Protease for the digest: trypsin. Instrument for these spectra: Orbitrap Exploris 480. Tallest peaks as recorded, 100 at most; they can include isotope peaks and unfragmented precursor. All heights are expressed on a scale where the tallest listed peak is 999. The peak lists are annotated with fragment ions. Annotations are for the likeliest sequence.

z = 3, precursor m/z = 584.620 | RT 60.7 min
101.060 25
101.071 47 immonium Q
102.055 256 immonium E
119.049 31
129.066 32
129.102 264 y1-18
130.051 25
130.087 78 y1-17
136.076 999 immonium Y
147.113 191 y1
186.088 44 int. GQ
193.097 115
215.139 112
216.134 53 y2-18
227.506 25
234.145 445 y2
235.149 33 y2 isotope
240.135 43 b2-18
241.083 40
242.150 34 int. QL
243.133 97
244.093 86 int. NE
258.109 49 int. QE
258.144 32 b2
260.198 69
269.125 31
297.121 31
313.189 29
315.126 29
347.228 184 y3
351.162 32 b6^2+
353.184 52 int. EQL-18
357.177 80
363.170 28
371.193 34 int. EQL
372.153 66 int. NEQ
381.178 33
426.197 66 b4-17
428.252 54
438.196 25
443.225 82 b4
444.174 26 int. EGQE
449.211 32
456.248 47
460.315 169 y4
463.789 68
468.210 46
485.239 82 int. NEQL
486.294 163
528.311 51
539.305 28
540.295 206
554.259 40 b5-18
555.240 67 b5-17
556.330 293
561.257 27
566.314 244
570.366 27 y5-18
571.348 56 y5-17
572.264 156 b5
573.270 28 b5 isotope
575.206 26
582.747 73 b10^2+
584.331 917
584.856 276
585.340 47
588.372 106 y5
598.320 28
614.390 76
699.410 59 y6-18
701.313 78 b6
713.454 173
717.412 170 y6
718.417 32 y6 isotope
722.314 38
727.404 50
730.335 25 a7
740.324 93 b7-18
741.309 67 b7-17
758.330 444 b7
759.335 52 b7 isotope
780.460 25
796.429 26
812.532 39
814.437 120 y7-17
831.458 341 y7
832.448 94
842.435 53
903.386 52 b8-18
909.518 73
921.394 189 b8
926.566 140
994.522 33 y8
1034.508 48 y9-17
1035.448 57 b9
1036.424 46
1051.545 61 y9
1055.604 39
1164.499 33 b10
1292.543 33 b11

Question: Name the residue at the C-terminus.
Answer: K = lysine.

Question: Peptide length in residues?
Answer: 15 residues in total.

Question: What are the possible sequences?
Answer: KEGQEEGYNEQLISK - 99%

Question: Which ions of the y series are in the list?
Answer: y1, y2, y3, y4, y5, y6, y7, y8 and y9.

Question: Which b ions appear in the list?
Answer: b2, b4, b5, b6, b7, b8, b9, b10 and b11.

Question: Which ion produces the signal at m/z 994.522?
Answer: That peak, m/z 994.522, is y8: the last 8 residues (YNEQLISK), charge 1+.